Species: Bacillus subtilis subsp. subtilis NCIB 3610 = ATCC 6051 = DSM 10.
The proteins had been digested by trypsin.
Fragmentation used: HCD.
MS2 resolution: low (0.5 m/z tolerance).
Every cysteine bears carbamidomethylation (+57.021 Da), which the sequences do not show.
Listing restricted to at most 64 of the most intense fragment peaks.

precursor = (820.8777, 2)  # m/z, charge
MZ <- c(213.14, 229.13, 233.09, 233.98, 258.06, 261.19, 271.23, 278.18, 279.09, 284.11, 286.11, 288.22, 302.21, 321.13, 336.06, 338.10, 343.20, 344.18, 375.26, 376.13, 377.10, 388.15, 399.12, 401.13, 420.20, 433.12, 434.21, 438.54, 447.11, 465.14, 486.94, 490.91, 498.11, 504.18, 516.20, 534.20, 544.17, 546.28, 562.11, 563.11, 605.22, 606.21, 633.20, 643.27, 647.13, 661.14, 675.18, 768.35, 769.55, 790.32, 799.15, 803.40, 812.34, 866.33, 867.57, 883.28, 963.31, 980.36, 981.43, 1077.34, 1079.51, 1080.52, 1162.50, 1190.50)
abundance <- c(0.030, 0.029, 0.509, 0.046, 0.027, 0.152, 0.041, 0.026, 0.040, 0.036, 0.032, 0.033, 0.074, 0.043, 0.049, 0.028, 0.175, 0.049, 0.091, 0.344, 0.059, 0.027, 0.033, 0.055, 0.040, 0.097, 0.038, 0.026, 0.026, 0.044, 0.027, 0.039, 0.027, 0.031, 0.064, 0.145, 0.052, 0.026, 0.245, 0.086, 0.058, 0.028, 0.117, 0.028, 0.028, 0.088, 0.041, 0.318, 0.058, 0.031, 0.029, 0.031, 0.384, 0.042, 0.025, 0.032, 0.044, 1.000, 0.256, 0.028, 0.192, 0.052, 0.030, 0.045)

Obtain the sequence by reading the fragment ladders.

Neutral mass 1639.741 Da (precursor m/z 820.8777, 2+).

y series, read from the C-terminus, beginning at water plus a proton (19.018):
y2 288.22: +269.20 = a gap that may be L/I + R (this step gives no order)
y3 375.26: +87.04 = S
y4 504.18: +128.92 = E
y5 605.22: +101.04 = T
y6 768.35: +163.13 = Y
y7 883.28: +114.93 = D
y8 980.36: +97.08 = P
y9 1079.51: +99.15 = V
Going from the last y ion to the whole peptide (MH+): 561.24 = residues not identified by this step

The b series is read from the N-terminus and starts from a proton (1.007):
b2 261.19: +260.18 = a gap that may be E + M, or F + L/I, or L/I + M(+15.99), or P + Y (this step gives no order)
b3 376.13: +114.94 = D
b4 433.12: +56.99 = G
b5 562.11: +128.99 = E
b6 661.14: +99.03 = V

So far the sequence reads {260.18}DGEVPDYTES{269.20}, with masses in place of the unread parts.

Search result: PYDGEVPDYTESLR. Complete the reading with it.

260.18 = PY (calculated 260.116)
269.20 = LR (calculated 269.185)
Calculated mass 1639.737 Da; observed 1639.741 Da.

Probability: 99%
Identified fragments: y2 = 288.22, y3 = 375.26, y4 = 504.18, y5 = 605.22, y6 = 768.35, y7 = 883.28, y8 = 980.36, y9 = 1079.51, b2 = 261.19, b3 = 376.13, b4 = 433.12, b5 = 562.11, b6 = 661.14, y2-NH3 = 271.23, y7-NH3 = 866.33, y8-NH3 = 963.31, y10-H2O = 1190.50, b5-H2O = 544.17, b6-H2O = 643.27, a2 = 233.09, a5 = 534.20, a6 or y11²⁺ = 633.20, b3 isotope = 377.10, b4 isotope = 434.21, b5 isotope = 563.11, y5 isotope = 606.21, y8 isotope = 981.43, y9 isotope = 1080.52